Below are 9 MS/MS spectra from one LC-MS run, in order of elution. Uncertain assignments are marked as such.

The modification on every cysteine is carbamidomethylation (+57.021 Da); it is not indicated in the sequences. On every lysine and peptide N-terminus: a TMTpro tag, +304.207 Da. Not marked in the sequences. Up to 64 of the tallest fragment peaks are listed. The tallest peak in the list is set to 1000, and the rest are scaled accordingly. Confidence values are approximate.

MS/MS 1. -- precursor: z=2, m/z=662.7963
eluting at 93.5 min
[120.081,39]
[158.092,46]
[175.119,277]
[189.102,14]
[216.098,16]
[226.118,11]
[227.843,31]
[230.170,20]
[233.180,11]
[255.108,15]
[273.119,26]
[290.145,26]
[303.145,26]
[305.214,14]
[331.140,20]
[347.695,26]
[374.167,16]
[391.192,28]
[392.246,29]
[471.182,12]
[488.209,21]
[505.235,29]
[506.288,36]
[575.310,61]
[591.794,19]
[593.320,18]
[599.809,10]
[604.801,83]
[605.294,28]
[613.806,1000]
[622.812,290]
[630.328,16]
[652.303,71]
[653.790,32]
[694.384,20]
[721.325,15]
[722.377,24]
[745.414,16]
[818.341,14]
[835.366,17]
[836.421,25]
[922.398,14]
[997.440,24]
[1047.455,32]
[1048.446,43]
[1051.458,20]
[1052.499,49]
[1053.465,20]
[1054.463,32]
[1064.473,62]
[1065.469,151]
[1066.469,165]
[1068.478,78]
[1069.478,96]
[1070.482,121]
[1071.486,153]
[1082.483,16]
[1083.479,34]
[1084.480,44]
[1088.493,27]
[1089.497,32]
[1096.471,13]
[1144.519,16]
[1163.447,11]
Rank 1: SNS[Phospho]FNTDR (0.99)
Assigned peaks: 120.081 F immonium, 158.092 y1-NH3, 175.119 y1, 216.098 NT internal, 273.119 y2-NH3, 290.145 y2, 305.214 whole tag, 374.167 y3-NH3, 391.192 y3, 392.246 b1, 488.209 y4-NH3, 505.235 y4, 506.288 b2, 575.310 b3-H3PO4, 613.806 parent-H3PO4^2+, 652.303 y5, 653.790 parent-H2O^2+, 721.325 y6-H3PO4, 722.377 b4-H3PO4, 835.366 y7-H3PO4, 836.421 b5-H3PO4, 1052.499 b7-H3PO4

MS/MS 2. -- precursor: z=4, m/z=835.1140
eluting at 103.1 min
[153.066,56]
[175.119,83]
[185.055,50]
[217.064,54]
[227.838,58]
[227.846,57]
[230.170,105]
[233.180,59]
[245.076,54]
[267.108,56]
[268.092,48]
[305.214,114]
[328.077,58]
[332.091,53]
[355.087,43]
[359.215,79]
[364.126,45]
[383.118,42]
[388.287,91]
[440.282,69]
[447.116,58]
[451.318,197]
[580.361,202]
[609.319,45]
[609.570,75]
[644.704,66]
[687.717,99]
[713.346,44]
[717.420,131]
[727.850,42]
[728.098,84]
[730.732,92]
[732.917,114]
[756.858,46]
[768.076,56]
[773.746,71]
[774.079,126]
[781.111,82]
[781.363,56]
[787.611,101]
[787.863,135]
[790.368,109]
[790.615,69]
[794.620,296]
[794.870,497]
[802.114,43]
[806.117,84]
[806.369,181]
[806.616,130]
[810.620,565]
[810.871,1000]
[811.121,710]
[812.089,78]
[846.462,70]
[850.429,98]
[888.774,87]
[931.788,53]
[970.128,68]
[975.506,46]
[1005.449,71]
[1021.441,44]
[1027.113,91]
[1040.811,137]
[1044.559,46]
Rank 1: M[Oxidation]S[Phospho]DDEDDDEEEYGKEEHEK (0.70) / M[Oxidation]SDDEDDDEEEY[Phospho]GKEEHEK (0.20)
Positional isomers that this scan does not fully resolve.
Assigned peaks under the best match: 305.214 whole tag, 359.215 y3^2+, 451.318 y1, 580.361 y2, 717.420 y3, 732.917 y7^2+, 810.620 parent-H3PO4^4+, 810.871 parent-H3PO4^4+ 13C, 811.121 parent-H3PO4^4+ 13C2, 846.462 y4, 975.506 y5

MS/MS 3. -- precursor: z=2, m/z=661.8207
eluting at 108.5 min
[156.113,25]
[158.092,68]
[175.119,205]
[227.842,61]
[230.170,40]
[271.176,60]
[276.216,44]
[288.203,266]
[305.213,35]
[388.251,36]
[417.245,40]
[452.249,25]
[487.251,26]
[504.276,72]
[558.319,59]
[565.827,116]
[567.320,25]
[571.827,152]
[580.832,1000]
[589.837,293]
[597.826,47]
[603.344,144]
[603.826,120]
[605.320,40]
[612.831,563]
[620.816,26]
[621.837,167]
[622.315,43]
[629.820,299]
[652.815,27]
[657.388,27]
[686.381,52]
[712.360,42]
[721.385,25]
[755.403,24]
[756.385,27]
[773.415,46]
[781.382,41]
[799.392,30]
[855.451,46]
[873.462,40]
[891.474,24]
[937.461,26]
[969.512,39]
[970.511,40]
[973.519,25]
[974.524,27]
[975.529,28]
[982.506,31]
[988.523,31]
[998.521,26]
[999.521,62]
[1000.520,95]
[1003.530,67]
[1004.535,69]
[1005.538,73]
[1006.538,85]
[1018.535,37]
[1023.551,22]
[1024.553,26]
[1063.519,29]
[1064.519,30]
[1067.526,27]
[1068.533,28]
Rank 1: M[Oxidation]ST[Phospho]VSELR (0.80) / M[Oxidation]S[Phospho]TVSELR (0.20)
Positional isomers that this scan does not fully resolve.
Assigned peaks under the best match: 158.092 y1-NH3, 175.119 y1, 271.176 y2-NH3, 288.203 y2, 305.213 whole tag, 417.245 y3, 452.249 b1, 487.251 y4-NH3, 504.276 y4, 603.344 y5, 612.831 parent-H3PO4^2+, 622.315 b3-H3PO4, 629.820 parent-CH4SO^2+, 652.815 parent-H2O^2+, 686.381 y6-H3PO4, 721.385 b4-H3PO4, 773.415 y7-H3PO4, 937.461 b6-H3PO4

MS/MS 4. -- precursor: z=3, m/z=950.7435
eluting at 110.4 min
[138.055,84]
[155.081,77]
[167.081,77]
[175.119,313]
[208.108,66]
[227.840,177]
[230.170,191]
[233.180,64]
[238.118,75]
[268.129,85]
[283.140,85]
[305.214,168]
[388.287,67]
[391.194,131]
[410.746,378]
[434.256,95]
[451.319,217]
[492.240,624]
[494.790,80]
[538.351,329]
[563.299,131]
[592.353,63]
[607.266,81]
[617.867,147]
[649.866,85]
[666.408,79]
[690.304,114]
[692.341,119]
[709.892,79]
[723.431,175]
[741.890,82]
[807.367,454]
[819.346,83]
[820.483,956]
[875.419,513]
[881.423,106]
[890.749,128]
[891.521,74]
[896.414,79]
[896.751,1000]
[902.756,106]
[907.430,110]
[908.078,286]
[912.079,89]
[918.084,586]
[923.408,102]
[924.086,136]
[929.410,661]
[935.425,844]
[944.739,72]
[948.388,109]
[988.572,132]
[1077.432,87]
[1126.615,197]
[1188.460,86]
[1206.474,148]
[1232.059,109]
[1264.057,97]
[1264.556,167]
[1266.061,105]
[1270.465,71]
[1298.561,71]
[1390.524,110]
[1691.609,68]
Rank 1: KM[Oxidation]LGEDS[Phospho]DEEEEM[Oxidation]DTSER (0.90)
Assigned peaks: 175.119 y1, 305.214 whole tag, 391.194 y3, 492.240 y4, 592.353 b5^2+, 607.266 y5, 649.866 b6^2+, 690.304 y6-CH4SO, 741.890 b8-H3PO4^2+, 819.346 y7-CH4SO, 918.084 parent-H3PO4^3+, 929.410 parent-CH4SO^3+, 944.739 parent-H2O^3+, 948.388 y8-CH4SO, 1077.432 y9-CH4SO, 1206.474 y10-CH4SO, 1270.465 y10

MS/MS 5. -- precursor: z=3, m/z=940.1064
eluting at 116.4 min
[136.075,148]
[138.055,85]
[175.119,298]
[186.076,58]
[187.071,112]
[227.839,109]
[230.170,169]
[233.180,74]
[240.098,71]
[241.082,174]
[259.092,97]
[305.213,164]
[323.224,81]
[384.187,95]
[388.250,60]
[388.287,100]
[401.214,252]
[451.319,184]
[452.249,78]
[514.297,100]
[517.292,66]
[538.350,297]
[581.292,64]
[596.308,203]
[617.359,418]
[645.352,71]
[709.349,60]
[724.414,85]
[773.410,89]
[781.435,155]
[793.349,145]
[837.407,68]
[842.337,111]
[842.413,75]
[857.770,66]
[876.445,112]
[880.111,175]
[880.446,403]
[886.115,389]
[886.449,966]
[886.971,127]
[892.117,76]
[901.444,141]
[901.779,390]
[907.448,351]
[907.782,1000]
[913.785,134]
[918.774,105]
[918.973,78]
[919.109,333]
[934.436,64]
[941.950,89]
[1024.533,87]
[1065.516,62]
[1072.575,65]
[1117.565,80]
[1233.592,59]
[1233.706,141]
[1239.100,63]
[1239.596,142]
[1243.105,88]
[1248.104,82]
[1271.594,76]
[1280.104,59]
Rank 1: M[Oxidation]EQQY[Phospho]ESSSDGTEKLPER (0.40) / M[Oxidation]EQQYES[Phospho]SSDGTEKLPER (0.25) / M[Oxidation]EQQYESS[Phospho]SDGTEKLPER (0.15) / M[Oxidation]EQQYESSS[Phospho]DGTEKLPER (0.10)
Positional isomers that this scan does not fully resolve.
Assigned peaks under the best match: 136.075 Y immonium, 175.119 y1, 305.213 whole tag, 384.187 y3-NH3, 401.214 y3, 452.249 b1, 514.297 y4, 517.292 b2-CH4SO, 581.292 b2, 617.359 y8^2+, 645.352 b3-CH4SO, 709.349 b3, 773.410 b4-CH4SO, 837.407 b4, 907.448 parent-H3PO4^3+, 907.782 parent-H3PO4^3+ 13C, 918.774 parent-CH4SO^3+, 919.109 parent-CH4SO^3+ 13C, 934.436 parent-NH3^3+, 1233.706 y8

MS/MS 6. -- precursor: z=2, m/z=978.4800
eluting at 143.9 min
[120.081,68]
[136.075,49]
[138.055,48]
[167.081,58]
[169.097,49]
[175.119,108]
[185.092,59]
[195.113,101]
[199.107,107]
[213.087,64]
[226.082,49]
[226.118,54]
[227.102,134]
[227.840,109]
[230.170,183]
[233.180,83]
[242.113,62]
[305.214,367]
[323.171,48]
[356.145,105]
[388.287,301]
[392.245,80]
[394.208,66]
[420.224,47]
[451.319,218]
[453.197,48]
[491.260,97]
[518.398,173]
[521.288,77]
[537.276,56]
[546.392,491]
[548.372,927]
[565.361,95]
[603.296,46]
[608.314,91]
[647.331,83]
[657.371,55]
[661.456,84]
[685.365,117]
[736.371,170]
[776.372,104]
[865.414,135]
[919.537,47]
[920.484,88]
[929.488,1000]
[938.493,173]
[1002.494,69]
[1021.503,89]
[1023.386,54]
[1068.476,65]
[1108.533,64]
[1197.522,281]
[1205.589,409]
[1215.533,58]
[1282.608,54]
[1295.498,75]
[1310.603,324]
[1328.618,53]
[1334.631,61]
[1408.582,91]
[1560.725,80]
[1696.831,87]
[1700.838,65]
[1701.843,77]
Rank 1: SEGS[Phospho]EYEEIPK (0.50) / SEGS[Phospho]EYEELPK (0.50)
Mass alone cannot separate the I and L versions.
Assigned peaks under the best match: 136.075 Y immonium, 305.214 whole tag, 392.245 b1, 451.319 y1, 521.288 b2, 548.372 y2, 647.331 b4-H3PO4, 661.456 y3, 776.372 b5-H3PO4, 919.537 y5, 929.488 parent-H3PO4^2+, 1068.476 b7-H3PO4, 1197.522 b8-H3PO4, 1295.498 b8, 1310.603 b9-H3PO4, 1408.582 b9

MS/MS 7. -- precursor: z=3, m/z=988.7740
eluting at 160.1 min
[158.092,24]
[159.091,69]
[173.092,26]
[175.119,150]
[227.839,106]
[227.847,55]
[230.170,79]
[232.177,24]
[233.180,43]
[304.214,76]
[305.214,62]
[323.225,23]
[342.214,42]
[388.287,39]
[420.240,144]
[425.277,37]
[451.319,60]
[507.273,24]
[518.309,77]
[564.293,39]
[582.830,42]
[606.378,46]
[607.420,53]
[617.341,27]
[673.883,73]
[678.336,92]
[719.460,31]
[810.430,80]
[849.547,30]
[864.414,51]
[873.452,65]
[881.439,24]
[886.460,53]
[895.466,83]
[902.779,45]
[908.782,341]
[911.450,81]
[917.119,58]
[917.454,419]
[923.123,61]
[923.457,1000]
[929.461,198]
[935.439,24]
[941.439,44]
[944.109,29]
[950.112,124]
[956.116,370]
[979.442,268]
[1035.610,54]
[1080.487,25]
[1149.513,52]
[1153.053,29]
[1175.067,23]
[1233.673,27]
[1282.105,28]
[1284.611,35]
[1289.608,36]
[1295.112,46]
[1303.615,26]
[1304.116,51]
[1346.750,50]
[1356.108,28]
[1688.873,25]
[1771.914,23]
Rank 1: DSGNWDTS[Phospho]GSELS[Phospho]EGELEKR (0.90) / DSGNWDTSGS[Phospho]ELS[Phospho]EGELEKR (0.05)
Positional isomers that this scan does not fully resolve.
Assigned peaks under the best match: 158.092 y1-NH3, 159.091 W immonium, 175.119 y1, 304.214 y2^2+, 305.214 whole tag, 420.240 b1, 425.277 y4^2+, 507.273 b2, 518.309 y6^2+, 564.293 b3, 582.830 y7^2+, 607.420 y2, 617.341 y8-H3PO4^2+, 673.883 y9-H3PO4^2+, 678.336 b4, 810.430 y12-H3PO4^2+, 849.547 y4, 864.414 b5, 956.116 parent-H3PO4^3+, 979.442 b6, 1035.610 y6, 1080.487 b7, 1149.513 b8-H3PO4, 1233.673 y8-H3PO4, 1346.750 y9-H3PO4

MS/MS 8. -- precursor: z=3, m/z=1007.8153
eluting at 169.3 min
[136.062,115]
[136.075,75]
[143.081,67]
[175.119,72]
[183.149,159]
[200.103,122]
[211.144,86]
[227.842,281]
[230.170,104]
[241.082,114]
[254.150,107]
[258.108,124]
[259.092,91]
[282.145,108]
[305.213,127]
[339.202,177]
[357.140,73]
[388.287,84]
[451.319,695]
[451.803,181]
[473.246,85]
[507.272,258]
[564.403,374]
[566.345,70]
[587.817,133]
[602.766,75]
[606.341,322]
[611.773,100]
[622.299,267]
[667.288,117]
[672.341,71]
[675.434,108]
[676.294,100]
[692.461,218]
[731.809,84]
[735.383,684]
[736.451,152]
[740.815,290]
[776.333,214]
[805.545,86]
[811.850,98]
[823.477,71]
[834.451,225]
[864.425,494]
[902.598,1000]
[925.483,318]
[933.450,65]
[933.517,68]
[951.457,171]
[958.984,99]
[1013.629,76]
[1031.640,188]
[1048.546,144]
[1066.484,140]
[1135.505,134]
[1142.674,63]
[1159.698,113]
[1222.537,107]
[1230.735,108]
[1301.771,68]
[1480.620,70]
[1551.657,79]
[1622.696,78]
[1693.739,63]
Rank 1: SDVEESDS[Phospho]SEEAAAAQEPLQLK (0.75) / SDVEESDSS[Phospho]EEAAAAQEPLQLK (0.25)
Positional isomers that this scan does not fully resolve.
Assigned peaks under the best match: 143.081 AA internal, 183.149 PL-CO internal, 200.103 AQ internal, 211.144 PL internal, 241.082 EE-H2O internal, 258.108 QE internal, 259.092 EE internal, 305.213 whole tag, 339.202 PLQ internal, 451.319 y1, 451.803 y5^2+, 507.272 b2, 564.403 y2, 606.341 b3, 675.434 y3-NH3, 692.461 y3, 735.383 b4, 805.545 y4, 864.425 b5, 902.598 y5, 933.450 b6-H2O, 951.457 b6, 1013.629 y6-H2O, 1031.640 y6, 1066.484 b7, 1135.505 b8-H3PO4, 1142.674 y7-NH3, 1159.698 y7, 1222.537 b9-H3PO4, 1230.735 y8, 1301.771 y9, 1480.620 b11-H3PO4, 1551.657 b12-H3PO4, 1622.696 b13-H3PO4, 1693.739 b14-H3PO4

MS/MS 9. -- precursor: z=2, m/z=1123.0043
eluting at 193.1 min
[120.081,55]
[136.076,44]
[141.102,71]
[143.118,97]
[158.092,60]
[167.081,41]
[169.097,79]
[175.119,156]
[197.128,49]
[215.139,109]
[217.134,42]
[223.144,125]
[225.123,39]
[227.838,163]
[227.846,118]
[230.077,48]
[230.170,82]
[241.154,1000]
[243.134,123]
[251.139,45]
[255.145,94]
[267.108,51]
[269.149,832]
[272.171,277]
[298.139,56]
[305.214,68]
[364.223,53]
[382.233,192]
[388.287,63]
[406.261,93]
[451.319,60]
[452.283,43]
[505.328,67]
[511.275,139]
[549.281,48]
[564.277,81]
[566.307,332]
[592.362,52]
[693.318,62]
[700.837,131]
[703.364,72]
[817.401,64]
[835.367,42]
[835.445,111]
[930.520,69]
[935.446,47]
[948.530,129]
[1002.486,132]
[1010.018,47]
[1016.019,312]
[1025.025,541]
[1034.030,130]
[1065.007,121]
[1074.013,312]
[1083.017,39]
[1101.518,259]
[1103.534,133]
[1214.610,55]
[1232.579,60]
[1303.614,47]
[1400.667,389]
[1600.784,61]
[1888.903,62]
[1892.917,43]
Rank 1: TVSS[Phospho]SSLPS[Phospho]LEEYEPR (0.40) / TVSSSS[Phospho]LPS[Phospho]LEEYEPR (0.30) / TVSSS[Phospho]SLPS[Phospho]LEEYEPR (0.25)
Positional isomers that this scan does not fully resolve.
Assigned peaks under the best match: 136.076 Y immonium, 158.092 y1-NH3, 175.119 y1, 255.145 y2-NH3, 272.171 y2, 305.214 whole tag, 406.261 b1, 505.328 b2, 564.277 y4, 592.362 b3, 693.318 y5, 835.445 b6-H3PO4, 935.446 y7, 948.530 b7-H3PO4, 1074.013 parent-H3PO4^2+, 1101.518 y9-H3PO4, 1214.610 y10-H3PO4

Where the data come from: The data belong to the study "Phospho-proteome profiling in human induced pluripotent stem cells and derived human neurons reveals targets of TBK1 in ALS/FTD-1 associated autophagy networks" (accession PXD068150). The sample comes from Homo sapiens. The sample: method: TMTpro 18-plex, Orbitrap HCD MS2. Enzyme used for proteolysis: trypsin. For these spectra the fragmentation method was HCD.